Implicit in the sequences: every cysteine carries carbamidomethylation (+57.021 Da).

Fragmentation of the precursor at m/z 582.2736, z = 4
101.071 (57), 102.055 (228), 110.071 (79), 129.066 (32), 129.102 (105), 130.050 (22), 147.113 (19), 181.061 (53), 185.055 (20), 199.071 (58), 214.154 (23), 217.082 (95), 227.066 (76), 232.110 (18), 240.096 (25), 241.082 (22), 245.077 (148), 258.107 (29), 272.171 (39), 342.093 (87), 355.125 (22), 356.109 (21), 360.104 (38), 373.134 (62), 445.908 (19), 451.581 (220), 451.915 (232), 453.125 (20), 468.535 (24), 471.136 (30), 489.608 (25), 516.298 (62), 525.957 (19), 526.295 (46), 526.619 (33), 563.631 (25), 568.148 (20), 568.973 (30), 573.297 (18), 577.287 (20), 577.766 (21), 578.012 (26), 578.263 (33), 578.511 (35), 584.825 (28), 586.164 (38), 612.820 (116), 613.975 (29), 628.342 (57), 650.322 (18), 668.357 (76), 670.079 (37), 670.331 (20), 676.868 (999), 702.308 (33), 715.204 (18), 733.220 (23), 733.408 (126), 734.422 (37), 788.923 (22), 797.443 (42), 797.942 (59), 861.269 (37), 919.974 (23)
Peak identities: 147.113 y1; 516.298 y9++; 584.825 y10++; 628.342 y11++; 676.868 y12++; 451.581 y12+++; 733.408 y13++; 797.443 y14++; 245.077 b2; 360.104 b3; 733.220 b6; 861.269 b7; 129.102 y1-H2O; 668.357 y12-NH3++; 788.923 y14-NH3++; 227.066 b2-H2O; 342.093 b3-H2O; 471.136 b4-H2O; 586.164 b5-H2O; 715.204 b6-H2O; 102.055 a1; 217.082 a2; 240.096 int. EQ-H2O; 258.107 int. EQ; 355.125 int. DEQ-H2O; 373.134 int. DEQ; 101.071 imm(Q); 110.071 imm(H); 451.915 y12+++ M+1; 797.942 y14++ M+1
Leading candidate: EDDEDEQIPSHPPRRPSHGK [0.90]
Modifications: none
Intensity explained: 75%
Bond coverage: 9 of 19
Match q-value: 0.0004
Neutral mass: 2325.065 Da
Cleavage: one end was not made by the enzyme
Order taken from the database: E1-D2, E4-E6, P12-G19

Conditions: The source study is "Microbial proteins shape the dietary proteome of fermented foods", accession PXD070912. Recorded for this sample: material: tempeh; extract: SDS lysate, S-Trap tryptic peptides. Digested with trypsin. Run on Orbitrap Exploris 480, fragmented with HCD.